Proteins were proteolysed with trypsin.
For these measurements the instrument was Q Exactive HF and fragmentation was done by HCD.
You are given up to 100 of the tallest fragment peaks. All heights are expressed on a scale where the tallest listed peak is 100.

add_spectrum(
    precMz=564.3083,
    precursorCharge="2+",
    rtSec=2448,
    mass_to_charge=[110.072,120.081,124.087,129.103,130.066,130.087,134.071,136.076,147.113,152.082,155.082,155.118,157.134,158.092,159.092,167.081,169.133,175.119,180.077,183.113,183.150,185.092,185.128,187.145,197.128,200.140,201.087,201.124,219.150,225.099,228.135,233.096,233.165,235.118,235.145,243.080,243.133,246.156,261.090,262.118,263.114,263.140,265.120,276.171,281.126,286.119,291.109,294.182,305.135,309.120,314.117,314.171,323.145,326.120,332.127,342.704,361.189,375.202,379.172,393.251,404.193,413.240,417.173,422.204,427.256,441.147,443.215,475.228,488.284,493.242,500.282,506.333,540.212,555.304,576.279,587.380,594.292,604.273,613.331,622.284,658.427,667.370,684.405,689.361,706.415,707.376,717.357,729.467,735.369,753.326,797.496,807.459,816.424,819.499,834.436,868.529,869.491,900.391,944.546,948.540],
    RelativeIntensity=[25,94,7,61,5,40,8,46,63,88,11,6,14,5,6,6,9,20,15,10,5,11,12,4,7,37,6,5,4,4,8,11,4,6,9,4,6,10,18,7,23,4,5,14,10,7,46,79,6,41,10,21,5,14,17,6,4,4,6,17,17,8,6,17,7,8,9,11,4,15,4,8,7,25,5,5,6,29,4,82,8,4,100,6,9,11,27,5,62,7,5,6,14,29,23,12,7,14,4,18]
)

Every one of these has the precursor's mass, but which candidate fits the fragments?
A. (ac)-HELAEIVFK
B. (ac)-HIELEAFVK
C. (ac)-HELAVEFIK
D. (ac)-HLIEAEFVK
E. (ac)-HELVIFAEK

A. Ion types: b and y; matched: 14 for A, 7 for B, 8 for C, 5 for D and 7 for E.

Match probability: 0.90
Ions assigned: {"imm H": 110.072, "imm F": 120.081, "y1-H2O": 129.103, "y1-NH3": 130.087, "y1": 147.113, "a1": 152.082, "internal LA-CO": 157.134, "b1": 180.077, "internal LA": 185.128, "internal AE": 201.087, "internal EL": 243.133, "y2-H2O": 276.171, "a2": 281.126, "b2-H2O": 291.109, "y2": 294.182, "b2": 309.120, "internal ELA": 314.171, "y3": 393.251, "b3-H2O": 404.193, "internal AEIV": 413.240, "b3": 422.204, "internal LAEI": 427.256, "internal ELAE": 443.215, "b4-H2O": 475.228, "b4": 493.242, "y4": 506.333, "parent-H2O++": 555.304, "a5": 594.292, "b5-H2O": 604.273, "b5": 622.284, "y6": 706.415, "a6": 707.376, "b6-H2O": 717.357, "b6": 735.369, "b7-H2O": 816.424, "y7": 819.499, "b7": 834.436, "y8": 948.540}